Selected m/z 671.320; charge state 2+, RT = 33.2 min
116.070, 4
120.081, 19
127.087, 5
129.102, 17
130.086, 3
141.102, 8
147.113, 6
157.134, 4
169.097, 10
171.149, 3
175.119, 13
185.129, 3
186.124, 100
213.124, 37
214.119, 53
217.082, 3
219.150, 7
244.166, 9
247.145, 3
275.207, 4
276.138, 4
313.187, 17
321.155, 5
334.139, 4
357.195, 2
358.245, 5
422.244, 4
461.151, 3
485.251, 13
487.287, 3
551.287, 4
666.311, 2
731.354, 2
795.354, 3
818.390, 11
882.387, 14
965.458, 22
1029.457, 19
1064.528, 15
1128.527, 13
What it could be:
1. NVVFSEDEM(ox)KK, probability 99%
Modifications: oxidation on M9
Formula: C57H92N14O21S
Bond coverage: 9 of 10
Protein match: Carbamoyl-phosphate synthase [ammonia], mitochondrial (CPS1, P31327)
Position in protein: 1140-1150
Fragment matches: 147.113 -> y(1) | 275.207 -> y(2) | 422.244 -> y(3) | 551.287 -> y(4) | 666.311 -> y(5) | 795.354 -> y(6) | 882.387 -> y(7) | 1029.457 -> y(8) | 1128.527 -> y(9) | 214.119 -> b(2) | 313.187 -> b(3) | 129.102 -> y(1)-H2O | 130.086 -> y(1)-NH3 | 358.245 -> y(3)-CH4SO | 487.287 -> y(4)-CH4SO | 731.354 -> y(6)-CH4SO | 818.390 -> y(7)-CH4SO | 965.458 -> y(8)-CH4SO | 1064.528 -> y(9)-CH4SO | 186.124 -> a(2) | 217.082 -> internal-SE | 219.150 -> internal-VF-CO | 247.145 -> internal-VF | 276.138 -> internal-M(ox)K | 461.151 -> internal-SEDE | 120.081 -> imm F

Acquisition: Sample source (organism): Homo sapiens. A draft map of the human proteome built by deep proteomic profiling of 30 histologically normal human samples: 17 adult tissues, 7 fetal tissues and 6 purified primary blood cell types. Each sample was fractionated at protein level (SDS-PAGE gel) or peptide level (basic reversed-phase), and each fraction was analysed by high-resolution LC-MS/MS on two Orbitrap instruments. Note that fragmentation was by HCD.